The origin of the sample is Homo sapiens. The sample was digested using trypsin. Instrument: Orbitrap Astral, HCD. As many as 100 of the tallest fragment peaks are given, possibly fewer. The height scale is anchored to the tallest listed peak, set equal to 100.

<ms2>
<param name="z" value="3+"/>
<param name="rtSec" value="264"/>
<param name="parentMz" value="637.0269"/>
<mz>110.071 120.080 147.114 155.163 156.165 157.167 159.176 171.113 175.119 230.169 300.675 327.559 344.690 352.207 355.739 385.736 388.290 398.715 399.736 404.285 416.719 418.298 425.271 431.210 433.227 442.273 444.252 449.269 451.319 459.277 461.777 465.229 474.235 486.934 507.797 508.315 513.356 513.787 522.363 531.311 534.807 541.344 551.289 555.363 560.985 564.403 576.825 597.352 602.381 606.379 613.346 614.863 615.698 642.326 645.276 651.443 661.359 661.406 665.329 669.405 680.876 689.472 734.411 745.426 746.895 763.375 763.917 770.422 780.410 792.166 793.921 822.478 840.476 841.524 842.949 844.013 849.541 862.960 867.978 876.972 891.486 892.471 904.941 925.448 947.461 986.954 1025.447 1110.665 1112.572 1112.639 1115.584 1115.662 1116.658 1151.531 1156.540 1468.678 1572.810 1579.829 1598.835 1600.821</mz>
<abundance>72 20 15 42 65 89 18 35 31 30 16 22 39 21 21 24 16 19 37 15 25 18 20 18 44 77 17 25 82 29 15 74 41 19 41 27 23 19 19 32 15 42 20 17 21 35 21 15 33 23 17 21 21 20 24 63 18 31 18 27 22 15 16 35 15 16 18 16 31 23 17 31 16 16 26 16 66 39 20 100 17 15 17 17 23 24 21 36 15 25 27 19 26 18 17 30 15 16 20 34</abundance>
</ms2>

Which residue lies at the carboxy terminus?
Lysine, symbol K.

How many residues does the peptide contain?
Its length is 12 residues.

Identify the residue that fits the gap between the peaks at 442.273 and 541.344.
Difference 99.071, in line with valine (V) (residue mass 99.068).

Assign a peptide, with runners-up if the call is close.
(tmtpro)-HVM(ox)DGSLPTSLK(tmtpro), confident, 99%

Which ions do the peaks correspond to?
110.071 (imm. H), 344.690 (b(3)++), 425.271 (y(5)++), 442.273 (b(1)), 451.319 (y(1)), 465.229 (b(6)-H2O++), 474.235 (b(6)++), 513.356 (a(2)), 541.344 (b(2)), 564.403 (y(2)), 615.698 (precursor-CH4SO+++), 651.443 (y(3)), 734.411 (y(11)++), 849.541 (y(5)), 947.461 (b(6))

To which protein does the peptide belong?
E3 ubiquitin-protein ligase HUWE1 (HUWE1, Q7Z6Z7), residues 530 to 541.

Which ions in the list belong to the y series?
y1, y2, y3, y5 and y11.

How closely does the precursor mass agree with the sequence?
The theoretical value, m/z 637.0285, yields a relative error of -2.5 ppm.